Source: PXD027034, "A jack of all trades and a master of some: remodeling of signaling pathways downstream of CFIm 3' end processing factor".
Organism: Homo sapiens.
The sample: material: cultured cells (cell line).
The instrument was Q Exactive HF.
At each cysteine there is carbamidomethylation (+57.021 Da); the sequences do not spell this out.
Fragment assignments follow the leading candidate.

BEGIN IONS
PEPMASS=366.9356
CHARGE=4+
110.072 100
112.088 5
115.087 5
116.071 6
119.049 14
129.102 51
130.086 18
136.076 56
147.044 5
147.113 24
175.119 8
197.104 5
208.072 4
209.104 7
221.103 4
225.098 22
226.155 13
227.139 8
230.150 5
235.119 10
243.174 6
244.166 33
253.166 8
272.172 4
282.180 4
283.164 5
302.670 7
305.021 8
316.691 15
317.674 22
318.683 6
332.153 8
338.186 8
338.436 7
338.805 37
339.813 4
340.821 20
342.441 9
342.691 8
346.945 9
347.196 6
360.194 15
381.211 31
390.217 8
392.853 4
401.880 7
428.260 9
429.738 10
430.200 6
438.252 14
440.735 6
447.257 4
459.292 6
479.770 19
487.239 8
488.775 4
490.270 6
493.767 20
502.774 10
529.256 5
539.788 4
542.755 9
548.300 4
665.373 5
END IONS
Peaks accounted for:
  110.072 immonium H
  112.088 immonium R-17
  129.102 y1-18
  130.086 y1-17
  147.113 y1
  226.155 y2-18
  227.139 y2-17
  244.166 y2
  253.166 b2-17
  282.180 b4^2
  316.691 b5-98^2
  342.441 precursor-98^4
  342.691 precursor-98^4 iso1
  429.738 b7-98^2
  430.200 b6^2
  493.767 b8-98^2
  542.755 b8^2
Proposed peptide: IRHRS[Phospho]EPQHPK, 99%
PTMs: phosphorylation on S5
Mass error: -1.0 ppm
Species: Homo sapiens
Precursor neutral mass: 1463.713 Da
Residues whose order the peaks leave open: I1-R4, S5-E6, P7-Q8